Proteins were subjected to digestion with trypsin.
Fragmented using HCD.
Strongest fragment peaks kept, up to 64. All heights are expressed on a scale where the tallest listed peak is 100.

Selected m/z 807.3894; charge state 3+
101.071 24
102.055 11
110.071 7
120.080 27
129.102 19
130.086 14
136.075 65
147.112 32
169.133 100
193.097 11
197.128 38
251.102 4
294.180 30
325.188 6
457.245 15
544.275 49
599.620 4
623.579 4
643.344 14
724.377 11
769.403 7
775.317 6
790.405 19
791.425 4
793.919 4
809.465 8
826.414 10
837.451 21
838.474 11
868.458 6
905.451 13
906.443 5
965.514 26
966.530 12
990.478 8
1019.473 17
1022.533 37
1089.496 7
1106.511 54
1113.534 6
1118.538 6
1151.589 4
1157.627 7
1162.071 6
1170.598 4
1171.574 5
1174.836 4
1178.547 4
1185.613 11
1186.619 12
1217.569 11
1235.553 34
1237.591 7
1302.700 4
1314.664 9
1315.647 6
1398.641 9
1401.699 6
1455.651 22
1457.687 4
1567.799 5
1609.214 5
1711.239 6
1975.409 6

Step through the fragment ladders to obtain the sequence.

The precursor is at m/z 807.3894, its charge is 3+, and its neutral mass is 2419.146 Da.

y ions read from the C-terminal end; the starting point is water plus a proton (19.018):
y1 147.112: +128.094 = K
y2 294.180: +147.068 = F
y3 457.245: +163.065 = Y
y4 544.275: +87.030 = S
y5 643.344: +99.069 = V
y6 790.405: +147.061 = F
y7 905.451: +115.046 = D
y9 1106.511: +201.060 = a gap, perhaps N + S
y10 1235.553: +129.042 = E
y12 1455.651: +220.098 = a gap, perhaps G + Y
Taking the last y ion from MH+ leaves 964.50 = an unassigned stretch

b series, reading in from the N-terminus, initial value a proton (1.007):
b2 197.128: +196.121 = a gap, perhaps P + V
b3 325.188: +128.060 = Q
b 724.377: +399.189 = an unassigned stretch
b 837.451: +113.074 = L/I
b 965.514: +128.063 = Q
b 1022.533: +57.019 = G
b 1185.613: +163.080 = Y
b 1314.664: +129.051 = E
b 1401.699: +87.035 = S

Across the two ladders, b 1401.699 to the complement of y 905.451: 114.01 = N

Result: [gap 196.121]Q[gap 399.189]LQGYESNDFVSYFK, incomplete where a mass is shown. Leu and Ile weigh the same, so both are written L.

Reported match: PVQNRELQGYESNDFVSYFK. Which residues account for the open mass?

PV weighs 196.121, for the gap of 196.121.
NRE weighs 399.187, for the gap of 399.189.
Its calculated mass is 2419.144 Da, and the precursor gives 2419.146.

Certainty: 0.99
Matched peaks:
* 101.07 = imm(Q)
* 102.06 = imm(E)
* 120.08 = imm(F)
* 129.10 = y1-H2O
* 130.09 = y1-NH3
* 136.08 = imm(Y)
* 147.11 = y1
* 169.13 = a2
* 197.13 = b2
* 251.10 = int SY
* 294.18 = y2
* 325.19 = b3
* 457.25 = y3
* 544.28 = y4
* 643.34 = y5
* 724.38 = b6
* 790.41 = y6
* 809.47 = a7
* 837.45 = b7
* 905.45 = y7
* 965.51 = b8
* 1019.47 = y8
* 1022.53 = b9
* 1089.50 = y9-NH3
* 1106.51 = y9
* 1162.07 = y19++
* 1185.61 = b10
* 1186.62 = b10 isotope
* 1217.57 = y10-H2O
* 1235.55 = y10
* 1314.66 = b11
* 1398.64 = y11
* 1401.70 = b12
* 1455.65 = y12